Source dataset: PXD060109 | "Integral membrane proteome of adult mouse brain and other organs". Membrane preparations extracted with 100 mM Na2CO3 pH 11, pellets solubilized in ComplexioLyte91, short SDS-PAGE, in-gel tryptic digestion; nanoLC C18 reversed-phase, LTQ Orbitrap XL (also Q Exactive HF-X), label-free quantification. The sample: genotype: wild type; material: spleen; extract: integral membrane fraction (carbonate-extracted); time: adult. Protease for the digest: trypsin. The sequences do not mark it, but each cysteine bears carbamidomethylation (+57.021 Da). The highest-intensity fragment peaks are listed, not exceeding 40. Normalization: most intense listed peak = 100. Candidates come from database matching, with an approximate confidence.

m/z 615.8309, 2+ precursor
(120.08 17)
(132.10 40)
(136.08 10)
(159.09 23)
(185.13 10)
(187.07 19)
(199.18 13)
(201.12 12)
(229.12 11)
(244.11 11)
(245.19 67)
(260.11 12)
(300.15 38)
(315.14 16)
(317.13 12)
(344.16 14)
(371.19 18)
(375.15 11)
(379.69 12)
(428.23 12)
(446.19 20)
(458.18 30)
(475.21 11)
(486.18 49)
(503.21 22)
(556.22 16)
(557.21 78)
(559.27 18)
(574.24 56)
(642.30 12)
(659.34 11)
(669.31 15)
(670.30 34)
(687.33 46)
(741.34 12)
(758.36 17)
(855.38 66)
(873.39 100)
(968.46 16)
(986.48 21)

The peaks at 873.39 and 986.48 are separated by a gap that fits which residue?
The interval measures 113.09 and matches leucine or isoleucine (L/I), residue mass 113.08.

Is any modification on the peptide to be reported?
Nope.

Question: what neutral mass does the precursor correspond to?
1229.647 Da, from (m/z − 1.00728) × 2.

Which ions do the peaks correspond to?
132.10 -> y_1, 159.09 -> imm(W), 185.13 -> int(AL), 187.07 -> int(AD), 201.12 -> int(DL-CO), 229.12 -> int(DL), 244.11 -> int(GW), 245.19 -> y_2, 260.11 -> b_2, 300.15 -> int(LAD), 315.14 -> int(GWA), 317.13 -> b_3, 371.19 -> int(ALAD), 375.15 -> int(MGW), 428.23 -> int(GWAL), 446.19 -> int(MGWA), 475.21 -> a_4, 486.18 -> b_4-NH3, 503.21 -> b_4, 557.21 -> b_5-NH3, 574.24 -> b_5, 659.34 -> a_6, 669.31 -> b_6-H2O, 670.30 -> b_6-NH3, 687.33 -> b_6, 741.34 -> b_7-NH3, 758.36 -> b_7, 855.38 -> b_8-H2O, 873.39 -> b_8, 968.46 -> b_9-H2O, 986.48 -> b_9

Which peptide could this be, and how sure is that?
* QMGWALADLLL, 0.99

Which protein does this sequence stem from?
Translocator protein (Tspo, P50637), residues 104 to 114.